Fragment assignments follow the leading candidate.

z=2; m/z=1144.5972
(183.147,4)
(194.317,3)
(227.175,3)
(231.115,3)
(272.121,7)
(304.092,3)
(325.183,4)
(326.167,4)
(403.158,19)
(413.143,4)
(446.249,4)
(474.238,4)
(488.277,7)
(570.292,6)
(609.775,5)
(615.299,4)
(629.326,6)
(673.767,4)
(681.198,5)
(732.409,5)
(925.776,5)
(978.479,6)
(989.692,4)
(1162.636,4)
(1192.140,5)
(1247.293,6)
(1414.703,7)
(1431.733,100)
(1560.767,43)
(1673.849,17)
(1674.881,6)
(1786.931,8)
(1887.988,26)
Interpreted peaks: 488.277 y4 | 1431.733 y12 | 1560.767 y13 +E | 1673.849 y14 +L | 1786.931 y15 +L | 272.121 b3 +VGD | 403.158 b4 +M | 1414.703 y12-NH3 | 231.115 int(MV) | 304.092 int(GDM) | 325.183 int(PLN)
Ranked matches:
1) VGDMVLLEPLNEETFINNLK	90%
Modifications: none
Elemental formula: C102H166N24O33S
Calculated monoisotopic mass: 2287.1770 Da
Precursor mass error: +1.3 ppm
Protein: Unconventional myosin-Ib (MYO1B, O43795)
Location: 17-36
Organism: Homo sapiens

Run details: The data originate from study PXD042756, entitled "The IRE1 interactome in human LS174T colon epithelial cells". Sample source (organism): Homo sapiens. Sample details: strain: LS174T; material: colon epithelial cell line. The proteins underwent trypsin digestion. The data come from Q Exactive. Multiply charged fragments may be listed at their singly charged m/z, since the data were charge-deconvoluted.